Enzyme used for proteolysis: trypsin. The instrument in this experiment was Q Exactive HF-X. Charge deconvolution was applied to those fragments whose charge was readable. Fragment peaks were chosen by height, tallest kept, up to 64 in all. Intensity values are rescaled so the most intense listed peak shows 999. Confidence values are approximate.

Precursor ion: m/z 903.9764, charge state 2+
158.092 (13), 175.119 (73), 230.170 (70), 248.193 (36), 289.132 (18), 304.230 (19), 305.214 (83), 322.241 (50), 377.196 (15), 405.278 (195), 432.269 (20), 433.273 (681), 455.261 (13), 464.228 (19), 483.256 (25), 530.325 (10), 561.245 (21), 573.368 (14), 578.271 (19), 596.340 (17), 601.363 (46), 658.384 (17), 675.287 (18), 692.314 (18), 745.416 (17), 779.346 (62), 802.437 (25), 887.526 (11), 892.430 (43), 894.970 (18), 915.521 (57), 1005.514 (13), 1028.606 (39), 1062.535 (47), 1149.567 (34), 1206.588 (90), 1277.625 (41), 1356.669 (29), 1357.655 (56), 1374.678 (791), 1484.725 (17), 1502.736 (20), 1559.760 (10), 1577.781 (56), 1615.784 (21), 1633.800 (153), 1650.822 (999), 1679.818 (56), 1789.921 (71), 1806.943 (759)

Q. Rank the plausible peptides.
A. (tmtpro)-QPAGSGLISNNSAMR
Confidence: 99%
Close rivals: none

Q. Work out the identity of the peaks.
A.
1374.678	y14
1806.943	precursor
433.273	b1
405.278	a1
1206.588	y12
305.214	cleaved tag
175.119	y1
779.346	y7
915.521	b7
1357.655	y14-NH3
1062.535	y10
601.363	b3
892.430	y8
1277.625	y13
1028.606	b8
1149.567	y11
1356.669	y14-H2O
483.256	int PAGSGL
802.437	b6
561.245	y5-NH3
464.228	y4
578.271	y5
692.314	y6
675.287	y6-NH3
289.132	y2-NH3
894.970	precursor-H2O++
658.384	b4
745.416	b5
377.196	y3
573.368	a3
158.092	y1-NH3
1005.514	y9
887.526	a7
530.325	b2

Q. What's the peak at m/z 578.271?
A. mz=578.271; ion=y5; description=the last 5 residues (NSAMR), charge 1+